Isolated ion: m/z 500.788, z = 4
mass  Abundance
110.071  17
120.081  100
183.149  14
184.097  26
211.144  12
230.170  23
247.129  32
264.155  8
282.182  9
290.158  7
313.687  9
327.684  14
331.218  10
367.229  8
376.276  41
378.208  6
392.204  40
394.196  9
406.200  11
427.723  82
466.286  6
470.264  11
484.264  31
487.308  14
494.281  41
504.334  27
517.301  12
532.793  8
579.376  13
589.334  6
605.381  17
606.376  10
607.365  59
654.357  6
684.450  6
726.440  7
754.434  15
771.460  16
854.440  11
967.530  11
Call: (tmt)-MVGHEALPLAFTQK(tmt)
Probability: 90%
Other candidates: none close
Elemental formula: C86[13C]8H152N20[15N]2O23S
Theoretical neutral mass: 1999.1330 Da
Share of listed intensity explained: 62%
Cleavages seen: 10 of 13
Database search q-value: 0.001
Termini: one end was not made by the enzyme
What each peak is:
120.08: F immonium
427.72: b6^2
376.28: y1
392.20: b5^2
484.26: b7^2
504.33: y2
230.17: tag ion
605.38: y3
110.07: H immonium
487.31: y2-NH3
327.68: b4^2
183.15: internal-LP-CO
517.30: b3
211.14: internal-LP
854.44: b6
967.53: b7
282.18: internal-ALP
532.79: b8^2
654.36: b4
589.33: b9^2

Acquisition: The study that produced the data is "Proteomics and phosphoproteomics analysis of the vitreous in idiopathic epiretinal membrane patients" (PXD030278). The sample was prepared from Homo sapiens. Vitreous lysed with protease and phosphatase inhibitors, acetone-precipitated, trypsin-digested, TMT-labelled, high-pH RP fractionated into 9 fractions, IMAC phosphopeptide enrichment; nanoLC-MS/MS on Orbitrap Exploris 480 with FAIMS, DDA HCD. Sample details: material: vitreous humor. The protein sample was treated with trypsin for digestion. These are HCD spectra acquired on Orbitrap Exploris 480.